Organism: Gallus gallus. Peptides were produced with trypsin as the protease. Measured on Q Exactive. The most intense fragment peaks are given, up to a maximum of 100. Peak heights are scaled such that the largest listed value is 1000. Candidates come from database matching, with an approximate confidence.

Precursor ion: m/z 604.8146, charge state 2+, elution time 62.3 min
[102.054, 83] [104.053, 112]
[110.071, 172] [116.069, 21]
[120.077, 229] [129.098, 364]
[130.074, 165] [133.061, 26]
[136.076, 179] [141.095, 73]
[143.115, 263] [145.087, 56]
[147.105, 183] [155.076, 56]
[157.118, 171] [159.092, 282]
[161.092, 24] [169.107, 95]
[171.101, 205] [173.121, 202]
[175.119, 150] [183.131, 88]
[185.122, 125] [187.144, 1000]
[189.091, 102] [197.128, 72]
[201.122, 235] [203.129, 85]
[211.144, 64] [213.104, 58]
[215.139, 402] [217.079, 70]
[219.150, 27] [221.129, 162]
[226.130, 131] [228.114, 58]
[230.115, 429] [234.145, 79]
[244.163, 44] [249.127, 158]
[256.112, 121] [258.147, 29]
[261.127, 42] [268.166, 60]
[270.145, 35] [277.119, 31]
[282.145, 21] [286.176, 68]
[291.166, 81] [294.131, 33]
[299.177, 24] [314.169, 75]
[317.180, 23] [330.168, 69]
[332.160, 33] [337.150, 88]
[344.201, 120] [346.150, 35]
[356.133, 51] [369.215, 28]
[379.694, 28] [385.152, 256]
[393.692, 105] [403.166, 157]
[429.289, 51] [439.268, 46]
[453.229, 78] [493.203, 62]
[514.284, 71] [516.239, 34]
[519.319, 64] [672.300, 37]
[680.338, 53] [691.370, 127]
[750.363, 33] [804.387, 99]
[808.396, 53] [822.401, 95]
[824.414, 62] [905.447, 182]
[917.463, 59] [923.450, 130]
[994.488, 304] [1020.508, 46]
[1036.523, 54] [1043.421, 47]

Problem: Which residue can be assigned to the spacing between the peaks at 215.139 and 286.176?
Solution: Gap: 71.037 | Match: alanine (A) | Residue mass: 71.037

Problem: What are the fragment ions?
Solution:
104.053,immonium M
187.144,a2
197.128,b2-H2O
215.139,b2
234.145,y2
268.166,b3-H2O
286.176,b3
330.168,internal DTL
369.215,b4-H2O
453.229,y9-H2O²⁺
519.319,y5
672.300,b7-H2O
804.387,y8-H2O
822.401,y8
905.447,y9-H2O
923.450,y9
994.488,y10

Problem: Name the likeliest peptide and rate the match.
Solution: TIATMGDTLASK - 99%

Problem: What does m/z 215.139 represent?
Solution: The peak at m/z 215.139 belongs to b2, i.e. the first 2 residues (TI), charge 1+.

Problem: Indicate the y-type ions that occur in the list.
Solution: y2, y5, y8, y9 and y10.

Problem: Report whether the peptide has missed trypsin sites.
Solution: Zero.